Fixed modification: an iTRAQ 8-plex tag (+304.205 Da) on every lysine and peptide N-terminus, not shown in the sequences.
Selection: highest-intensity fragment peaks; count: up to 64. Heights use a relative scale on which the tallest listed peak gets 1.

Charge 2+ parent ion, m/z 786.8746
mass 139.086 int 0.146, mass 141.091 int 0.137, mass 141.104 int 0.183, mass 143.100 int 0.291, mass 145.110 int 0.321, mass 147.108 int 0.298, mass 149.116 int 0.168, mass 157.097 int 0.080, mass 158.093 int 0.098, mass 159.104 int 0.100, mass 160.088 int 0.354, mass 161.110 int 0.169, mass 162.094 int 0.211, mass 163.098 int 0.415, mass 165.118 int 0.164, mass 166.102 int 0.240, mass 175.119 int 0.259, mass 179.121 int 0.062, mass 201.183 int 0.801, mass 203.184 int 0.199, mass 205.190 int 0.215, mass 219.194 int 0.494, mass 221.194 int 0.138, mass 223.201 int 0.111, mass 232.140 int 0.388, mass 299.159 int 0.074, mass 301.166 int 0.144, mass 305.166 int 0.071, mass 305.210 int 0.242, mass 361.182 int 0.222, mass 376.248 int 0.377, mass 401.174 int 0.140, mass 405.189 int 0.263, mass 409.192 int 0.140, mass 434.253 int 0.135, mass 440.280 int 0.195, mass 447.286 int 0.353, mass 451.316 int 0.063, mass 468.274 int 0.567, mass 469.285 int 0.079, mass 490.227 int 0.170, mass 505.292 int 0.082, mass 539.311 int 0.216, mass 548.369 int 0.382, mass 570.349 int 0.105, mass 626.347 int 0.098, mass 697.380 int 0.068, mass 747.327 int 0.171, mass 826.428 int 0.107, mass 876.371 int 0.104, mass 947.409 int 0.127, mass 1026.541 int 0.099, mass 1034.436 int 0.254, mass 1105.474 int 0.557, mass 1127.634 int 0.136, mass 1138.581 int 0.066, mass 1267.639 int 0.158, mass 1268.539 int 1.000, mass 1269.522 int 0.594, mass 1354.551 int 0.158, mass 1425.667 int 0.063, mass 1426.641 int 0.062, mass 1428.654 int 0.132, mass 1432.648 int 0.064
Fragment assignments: y1 +R at 175.119, y2 +G at 232.140, y3 +E at 361.182, y4 +E at 490.227, y6 +QE at 747.327, y7 +E at 876.371, y8 +A at 947.409, y9 +S at 1034.436, y10 +A at 1105.474, b1 +Y at 468.274, b2 +A at 539.311, b3 +S at 626.347, b4 +A at 697.380, b5 +E at 826.428, y1-NH3 at 158.093, a1 at 440.280, whole tag at 305.210
Shortlist: {"YASAEQEEEGR": 0.99}
Formula: C58[13C]7H101N18[15N]O26
Precursor error: -1.5 ppm
Matched intensity: 27%
Bond coverage: 9 of 10
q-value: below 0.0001
Measured neutral mass: 1571.735 Da
Stretches of unproven order: Q6-E7

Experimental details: Sampled organism(s): Acanthochromis polyacanthus. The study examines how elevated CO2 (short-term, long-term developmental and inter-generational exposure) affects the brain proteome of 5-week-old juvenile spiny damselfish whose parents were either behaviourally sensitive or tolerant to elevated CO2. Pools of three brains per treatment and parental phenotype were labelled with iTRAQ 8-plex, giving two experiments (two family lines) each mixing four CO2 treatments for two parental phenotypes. Sample details: material: whole brain; time: juvenile, 5 weeks old; extract: protein, tryptic peptides, SCX fractionated; mixed channels: control and elevated CO2 (short-term, long-term, inter-generational) for sensitive and tolerant parental phenotypes. Digestion enzyme: trypsin. The peptides were measured on Q Exactive HF.